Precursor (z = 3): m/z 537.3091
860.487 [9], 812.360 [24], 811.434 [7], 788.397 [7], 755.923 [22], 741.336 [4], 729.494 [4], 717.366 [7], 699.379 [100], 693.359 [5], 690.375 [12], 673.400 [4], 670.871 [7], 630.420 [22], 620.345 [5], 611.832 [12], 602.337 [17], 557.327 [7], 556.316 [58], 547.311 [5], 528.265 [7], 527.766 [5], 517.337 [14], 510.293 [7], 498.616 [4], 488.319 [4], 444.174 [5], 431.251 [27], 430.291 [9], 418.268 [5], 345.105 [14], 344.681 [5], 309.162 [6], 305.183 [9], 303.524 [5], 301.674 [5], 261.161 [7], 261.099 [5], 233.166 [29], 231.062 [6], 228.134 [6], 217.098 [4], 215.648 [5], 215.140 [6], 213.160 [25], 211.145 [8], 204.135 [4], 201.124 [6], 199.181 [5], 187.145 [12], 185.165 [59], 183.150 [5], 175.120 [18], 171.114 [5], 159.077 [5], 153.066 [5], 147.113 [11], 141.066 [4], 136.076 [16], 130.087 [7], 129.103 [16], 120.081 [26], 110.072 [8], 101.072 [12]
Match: VLGTQPLLADGDVRR
Confidence: 0.99
Modifications: none | Bond coverage: 10 of 14 | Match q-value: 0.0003 | Protein: Large ribosomal subunit protein bL35 (rpmI, A0ABT6TK17) | Position in protein: 43-57 | Measured neutral mass: 1608.905 Da | Order not fixed by the main ion series: P6-L8, G11-D12, V13-R14
Matched peaks:
860.487 [9] = n/a, 812.360 [24] = n/a, 811.434 [7] = n/a, 788.397 [7] = y7, 755.923 [22] = y14++, 741.336 [4] = n/a, 729.494 [4] = n/a, 717.366 [7] = y6, 699.379 [100] = y13++, 693.359 [5] = n/a, 690.375 [12] = y13-H2O++, 673.400 [4] = n/a, 670.871 [7] = y12++, 630.420 [22] = n/a, 620.345 [5] = y11++, 611.832 [12] = y11-NH3++, 602.337 [17] = y5, 557.327 [7] = n/a, 556.316 [58] = y10++, 547.311 [5] = y10-H2O++, 528.265 [7] = n/a, 527.766 [5] = n/a, 517.337 [14] = n/a, 510.293 [7] = internal-PLLAD, 498.616 [4] = n/a, 488.319 [4] = n/a, 444.174 [5] = n/a, 431.251 [27] = n/a, 430.291 [9] = y3, 418.268 [5] = n/a, 345.105 [14] = n/a, 344.681 [5] = n/a, 309.162 [6] = n/a, 305.183 [9] = n/a, 303.524 [5] = n/a, 301.674 [5] = y5++, 261.161 [7] = n/a, 261.099 [5] = n/a, 233.166 [29] = n/a, 231.062 [6] = n/a, 228.134 [6] = n/a, 217.098 [4] = n/a, 215.648 [5] = y3++, 215.140 [6] = n/a, 213.160 [25] = b2, 211.145 [8] = internal-PL, 204.135 [4] = n/a, 201.124 [6] = n/a, 199.181 [5] = n/a, 187.145 [12] = n/a, 185.165 [59] = a2, 183.150 [5] = internal-PL-CO, 175.120 [18] = y1, 171.114 [5] = internal-LG, 159.077 [5] = internal-GT, 153.066 [5] = n/a, 147.113 [11] = n/a, 141.066 [4] = internal-GT-H2O, 136.076 [16] = n/a, 130.087 [7] = n/a, 129.103 [16] = n/a, 120.081 [26] = n/a, 110.072 [8] = n/a, 101.072 [12] = imm(Q)

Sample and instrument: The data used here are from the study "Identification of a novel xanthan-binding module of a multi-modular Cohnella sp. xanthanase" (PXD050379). Species sampled: Cohnella sp. Experimental condition: strain: 56 VKM B-36720; genome: JAZDQE000000000; material: culture supernatant (secretome); extract: in-gel tryptic digest. Proteolysis was carried out with trypsin. Instrument = Q Exactive HF; fragmentation = HCD.